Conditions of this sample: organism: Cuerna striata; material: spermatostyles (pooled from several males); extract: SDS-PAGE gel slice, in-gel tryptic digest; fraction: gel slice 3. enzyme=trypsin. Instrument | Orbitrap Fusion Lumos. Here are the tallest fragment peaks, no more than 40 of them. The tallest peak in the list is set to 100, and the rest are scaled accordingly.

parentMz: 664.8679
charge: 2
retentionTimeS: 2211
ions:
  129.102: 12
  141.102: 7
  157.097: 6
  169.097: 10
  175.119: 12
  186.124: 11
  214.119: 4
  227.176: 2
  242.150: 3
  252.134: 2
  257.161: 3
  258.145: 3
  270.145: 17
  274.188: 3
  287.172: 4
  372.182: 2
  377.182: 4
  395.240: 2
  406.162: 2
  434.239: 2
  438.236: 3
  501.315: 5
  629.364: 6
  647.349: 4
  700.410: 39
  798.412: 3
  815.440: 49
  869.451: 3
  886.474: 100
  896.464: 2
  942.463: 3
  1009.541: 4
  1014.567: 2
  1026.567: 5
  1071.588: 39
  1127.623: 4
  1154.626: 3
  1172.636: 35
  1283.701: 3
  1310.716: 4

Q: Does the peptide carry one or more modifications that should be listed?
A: Modified: yes (carbamidomethylation on K4).

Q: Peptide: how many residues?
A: Number of residues: 12.

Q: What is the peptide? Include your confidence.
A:
  GVTK[Carbamidomethyl]ADAQNIVR: 0.90

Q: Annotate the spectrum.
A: [(129.10, "a(2)"), (157.10, "b(2)"), (175.12, "y(1)"), (257.16, "y(2)-NH3"), (258.15, "b(3)"), (274.19, "y(2)"), (287.17, "internal TK[Carbamidomethyl]"), (501.32, "y(4)"), (700.41, "y(6)"), (798.41, "y(7)-NH3"), (815.44, "y(7)"), (869.45, "y(8)-NH3"), (886.47, "y(8)"), (942.46, "b(9)"), (1071.59, "y(9)"), (1154.63, "b(11)"), (1172.64, "y(10)")]